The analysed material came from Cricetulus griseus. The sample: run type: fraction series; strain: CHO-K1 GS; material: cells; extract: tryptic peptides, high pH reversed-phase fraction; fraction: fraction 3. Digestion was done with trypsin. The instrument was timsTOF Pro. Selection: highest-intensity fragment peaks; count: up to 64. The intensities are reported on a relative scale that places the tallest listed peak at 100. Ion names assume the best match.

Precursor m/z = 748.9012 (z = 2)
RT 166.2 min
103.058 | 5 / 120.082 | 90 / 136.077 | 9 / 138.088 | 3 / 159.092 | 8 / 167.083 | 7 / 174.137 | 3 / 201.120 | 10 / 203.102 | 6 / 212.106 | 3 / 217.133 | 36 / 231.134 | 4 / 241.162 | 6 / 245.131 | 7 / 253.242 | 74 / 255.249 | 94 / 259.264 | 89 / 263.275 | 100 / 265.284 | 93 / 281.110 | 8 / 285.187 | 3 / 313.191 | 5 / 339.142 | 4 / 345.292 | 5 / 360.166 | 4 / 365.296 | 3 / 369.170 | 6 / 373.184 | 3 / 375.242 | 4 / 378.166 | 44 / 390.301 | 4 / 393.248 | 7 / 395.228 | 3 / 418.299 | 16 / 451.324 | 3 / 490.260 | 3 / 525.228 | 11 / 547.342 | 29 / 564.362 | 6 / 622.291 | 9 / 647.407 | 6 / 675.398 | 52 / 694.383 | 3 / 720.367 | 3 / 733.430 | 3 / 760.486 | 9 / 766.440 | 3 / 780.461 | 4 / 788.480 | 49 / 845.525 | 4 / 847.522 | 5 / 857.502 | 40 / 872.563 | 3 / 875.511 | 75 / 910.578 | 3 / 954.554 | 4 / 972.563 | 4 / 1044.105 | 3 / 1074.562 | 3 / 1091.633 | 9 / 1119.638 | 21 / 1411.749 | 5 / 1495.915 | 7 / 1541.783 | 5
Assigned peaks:
- y2, 281.110
- y3, 378.166
- y4, 525.228
- y5, 622.291
- b1, 418.299
- b2, 547.342
- b3, 675.398
- b4, 788.480
- b5, 875.511
- b6, 972.563
- b7, 1119.638
- b5-H2O, 857.502
- b6-H2O, 954.554
- a1, 390.301
- a3, 647.407
- a4, 760.486
- a5, 847.522
- a7, 1091.633
- F immonium, 120.082
Top hit: [+304.2071]-IEQLSPFPFD (leaning) / [+304.2071]-LEQISPFPFD (doubtful)
Leucine and isoleucine cannot be told apart here.
Observed mass: 1495.788 Da